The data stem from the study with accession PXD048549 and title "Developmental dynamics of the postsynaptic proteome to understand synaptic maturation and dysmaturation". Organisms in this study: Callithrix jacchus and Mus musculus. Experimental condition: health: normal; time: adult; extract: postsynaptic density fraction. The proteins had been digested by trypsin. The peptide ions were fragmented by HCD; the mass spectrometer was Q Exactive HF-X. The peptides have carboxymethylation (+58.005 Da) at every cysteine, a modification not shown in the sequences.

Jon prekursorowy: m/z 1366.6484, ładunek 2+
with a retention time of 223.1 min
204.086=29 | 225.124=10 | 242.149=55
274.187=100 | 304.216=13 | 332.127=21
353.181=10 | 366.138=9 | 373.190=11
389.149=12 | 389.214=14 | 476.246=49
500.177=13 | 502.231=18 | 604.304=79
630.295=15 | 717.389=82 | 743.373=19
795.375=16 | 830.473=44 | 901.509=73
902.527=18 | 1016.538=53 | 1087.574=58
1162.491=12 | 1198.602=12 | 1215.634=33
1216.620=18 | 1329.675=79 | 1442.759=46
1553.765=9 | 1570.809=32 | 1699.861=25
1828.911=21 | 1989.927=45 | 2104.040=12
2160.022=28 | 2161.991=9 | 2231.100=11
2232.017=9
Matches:
1) LQMEAGLCEEQLNQADALLQSDVR (prob. 0.99)
PTMs: only the fixed ones
Elemental formula: C112H186N32O43S2
Precursor mass error: +1.1 ppm
Share of listed intensity explained: 85%
Bond coverage: 21 of 23
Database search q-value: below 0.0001
Measured neutral mass: 2731.282 Da
Peaks accounted for:
  225.124 b2-NH3
  242.149 b2
  274.187 y2
  332.127 int MEA
  373.190 b3
  389.149 int QME
  389.214 y3
  476.246 y4
  502.231 b4
  604.304 y5
  630.295 b6
  717.389 y6
  743.373 b7
  830.473 y7
  901.509 y8
  1016.538 y9
  1087.574 y10
  1198.602 y11-NH3
  1215.634 y11
  1329.675 y12
  1442.759 y13
  1570.809 y14
  1699.861 y15
  1828.911 y16
  1989.927 y17
  2160.022 y19